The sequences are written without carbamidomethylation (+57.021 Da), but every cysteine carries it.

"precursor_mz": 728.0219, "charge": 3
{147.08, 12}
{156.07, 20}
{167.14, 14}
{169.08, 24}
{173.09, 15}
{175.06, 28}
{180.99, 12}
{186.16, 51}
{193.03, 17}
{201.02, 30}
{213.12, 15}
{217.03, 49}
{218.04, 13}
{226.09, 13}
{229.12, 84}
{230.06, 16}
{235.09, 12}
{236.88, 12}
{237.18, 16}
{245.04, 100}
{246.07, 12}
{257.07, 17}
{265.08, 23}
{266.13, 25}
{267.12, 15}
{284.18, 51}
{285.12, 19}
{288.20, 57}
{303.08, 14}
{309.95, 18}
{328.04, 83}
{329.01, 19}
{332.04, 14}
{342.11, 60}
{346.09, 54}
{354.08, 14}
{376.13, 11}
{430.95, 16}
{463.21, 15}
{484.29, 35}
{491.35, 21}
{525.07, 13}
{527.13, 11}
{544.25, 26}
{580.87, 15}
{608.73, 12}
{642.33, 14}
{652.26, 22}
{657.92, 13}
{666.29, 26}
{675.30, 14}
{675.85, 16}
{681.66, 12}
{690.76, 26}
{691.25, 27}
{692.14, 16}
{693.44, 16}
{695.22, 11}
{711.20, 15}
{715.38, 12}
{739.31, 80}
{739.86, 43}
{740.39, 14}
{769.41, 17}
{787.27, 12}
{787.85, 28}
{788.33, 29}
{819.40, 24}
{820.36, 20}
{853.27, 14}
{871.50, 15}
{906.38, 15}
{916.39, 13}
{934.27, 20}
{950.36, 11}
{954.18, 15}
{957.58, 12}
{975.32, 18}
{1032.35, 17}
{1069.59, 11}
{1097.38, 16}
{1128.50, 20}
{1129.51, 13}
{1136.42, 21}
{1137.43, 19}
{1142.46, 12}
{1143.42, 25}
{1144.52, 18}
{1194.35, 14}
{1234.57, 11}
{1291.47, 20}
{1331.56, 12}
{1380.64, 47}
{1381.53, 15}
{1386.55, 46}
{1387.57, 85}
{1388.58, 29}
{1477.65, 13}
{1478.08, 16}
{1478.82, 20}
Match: DETYVPPPFSDDKFIFHK
Probability correct: 99%
Elemental formula: C104H144N22O30; Calculated mass: 2181.0419 Da; Matched intensity: 28%; Backbone bonds with an ion: 10 of 17; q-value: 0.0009; Specificity: one end was not made by the enzyme
Annotation: b(2) (245.04) | b(3)-H2O (328.04) | y(12)(2+) (739.31) | b(3) (346.09) | y(2) (284.18) | a(2) (217.03) | y(11) (1380.64) | y(13)(2+) (788.33) | y(11)(2+) (690.76) | y(4) (544.25) | y(2)-H2O (266.13) | y(6) (819.40) | y(11) isotope (1381.53) | y(10)(2+) (642.33) | y(12) (1477.65) | y(1) (147.08) | b(16)(2+) (950.36)

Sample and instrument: Peptides were produced with trypsin as the protease. MS/MS fragmentation: HCD. Fragment masses are of low resolution, good to about 0.5 m/z.